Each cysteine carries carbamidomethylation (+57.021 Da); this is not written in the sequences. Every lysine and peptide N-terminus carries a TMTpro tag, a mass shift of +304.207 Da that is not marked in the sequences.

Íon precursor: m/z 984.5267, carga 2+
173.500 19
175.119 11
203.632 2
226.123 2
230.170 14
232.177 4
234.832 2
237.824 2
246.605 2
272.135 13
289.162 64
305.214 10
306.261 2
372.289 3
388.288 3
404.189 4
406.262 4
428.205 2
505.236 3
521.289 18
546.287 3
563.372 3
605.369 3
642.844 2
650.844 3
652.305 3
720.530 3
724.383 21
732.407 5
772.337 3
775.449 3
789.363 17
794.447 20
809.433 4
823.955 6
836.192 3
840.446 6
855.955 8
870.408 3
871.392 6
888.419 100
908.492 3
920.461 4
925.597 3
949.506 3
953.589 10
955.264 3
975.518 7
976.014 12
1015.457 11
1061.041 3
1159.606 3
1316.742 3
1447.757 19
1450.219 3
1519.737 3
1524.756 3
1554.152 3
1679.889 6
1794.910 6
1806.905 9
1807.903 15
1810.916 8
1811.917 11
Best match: TDKPEHFTDNR, probability 99%
Mods: only the fixed ones; Formula: C73[13C]14H136N20[15N]4O27; Theoretical neutral mass: 1967.0358 Da; Matched intensity: 45%; Measured neutral mass: 1967.039 Da
Peaks accounted for:
y2 289.162
y9++ 724.383
y9 1447.757
b2 521.289
y6 789.363
y2-NH3 272.135
precursor-NH3++ 976.014
y8 1015.457
y1 175.119
whole tag 305.214
b3 953.589
precursor-H2O++ 975.518
b9 1679.889
b9++ 840.446
b7++ 732.407
y3 404.189
b1 406.262
y4 505.236
y6-NH3 772.337
a3 925.597
y5 652.305
b6 1316.742

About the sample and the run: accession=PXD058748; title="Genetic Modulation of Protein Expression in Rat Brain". Sample from Rattus norvegicus. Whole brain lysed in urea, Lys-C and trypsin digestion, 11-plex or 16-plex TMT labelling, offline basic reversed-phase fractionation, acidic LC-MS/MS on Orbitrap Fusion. Experimental condition: material: whole brain. Cleaved with trypsin. MS2 spectra: HCD, acquired on Orbitrap Fusion.